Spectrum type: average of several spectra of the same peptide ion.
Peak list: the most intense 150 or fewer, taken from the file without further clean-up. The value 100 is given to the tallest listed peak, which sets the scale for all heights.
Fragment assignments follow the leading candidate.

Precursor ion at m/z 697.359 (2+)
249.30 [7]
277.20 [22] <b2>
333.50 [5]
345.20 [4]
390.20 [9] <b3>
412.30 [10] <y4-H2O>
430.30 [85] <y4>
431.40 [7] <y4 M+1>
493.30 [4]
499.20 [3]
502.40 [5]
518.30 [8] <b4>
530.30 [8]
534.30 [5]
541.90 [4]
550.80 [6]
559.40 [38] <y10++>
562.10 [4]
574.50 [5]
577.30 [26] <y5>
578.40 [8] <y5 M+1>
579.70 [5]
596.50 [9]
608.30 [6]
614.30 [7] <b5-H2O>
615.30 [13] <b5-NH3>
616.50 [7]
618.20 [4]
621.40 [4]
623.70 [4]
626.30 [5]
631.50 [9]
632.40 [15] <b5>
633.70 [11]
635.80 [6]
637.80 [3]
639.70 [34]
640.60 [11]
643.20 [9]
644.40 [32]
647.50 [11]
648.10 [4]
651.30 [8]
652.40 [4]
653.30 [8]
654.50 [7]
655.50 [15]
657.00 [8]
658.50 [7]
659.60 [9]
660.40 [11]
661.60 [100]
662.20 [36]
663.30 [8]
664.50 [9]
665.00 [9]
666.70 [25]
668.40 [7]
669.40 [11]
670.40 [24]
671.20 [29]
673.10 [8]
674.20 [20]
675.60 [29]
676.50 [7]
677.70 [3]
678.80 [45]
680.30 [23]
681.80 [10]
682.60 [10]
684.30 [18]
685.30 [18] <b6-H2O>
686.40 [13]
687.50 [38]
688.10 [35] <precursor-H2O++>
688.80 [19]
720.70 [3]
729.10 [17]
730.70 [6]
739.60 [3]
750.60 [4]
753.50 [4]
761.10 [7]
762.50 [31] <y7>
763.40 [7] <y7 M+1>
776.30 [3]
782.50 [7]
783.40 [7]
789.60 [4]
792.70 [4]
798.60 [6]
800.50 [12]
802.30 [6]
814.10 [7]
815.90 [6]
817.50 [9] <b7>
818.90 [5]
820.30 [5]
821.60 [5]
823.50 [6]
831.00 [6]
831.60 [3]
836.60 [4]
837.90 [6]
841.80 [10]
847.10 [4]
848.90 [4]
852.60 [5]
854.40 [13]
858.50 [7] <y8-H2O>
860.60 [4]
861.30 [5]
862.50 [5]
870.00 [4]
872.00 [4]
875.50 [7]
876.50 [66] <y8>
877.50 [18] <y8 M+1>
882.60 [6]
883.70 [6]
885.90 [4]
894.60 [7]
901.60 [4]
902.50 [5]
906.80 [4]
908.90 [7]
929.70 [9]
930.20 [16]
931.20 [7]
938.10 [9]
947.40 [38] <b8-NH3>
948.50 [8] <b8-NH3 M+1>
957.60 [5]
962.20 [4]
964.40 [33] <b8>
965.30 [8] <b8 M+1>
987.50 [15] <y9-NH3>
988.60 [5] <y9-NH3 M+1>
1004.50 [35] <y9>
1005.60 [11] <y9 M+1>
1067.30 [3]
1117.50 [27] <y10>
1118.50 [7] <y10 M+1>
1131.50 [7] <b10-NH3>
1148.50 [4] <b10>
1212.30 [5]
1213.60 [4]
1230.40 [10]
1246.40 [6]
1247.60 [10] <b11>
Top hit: FEIQNANFPSVK 99%
Modified residues: none | Theoretical neutral mass: 1392.7038 Da | Explained intensity: 36% | Backbone bonds with an ion: 8 of 11 | From protein: Tyrosine-protein phosphatase 1 (pyp1, P27574) | Position in protein: 417-428 | Stretches of unproven order: F1-E2, A6-N7, P9-S10

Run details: Species sampled: Schizosaccharomyces pombe. Peptides were fragmented with CID. Fragment m/z values are accurate only to about 0.5.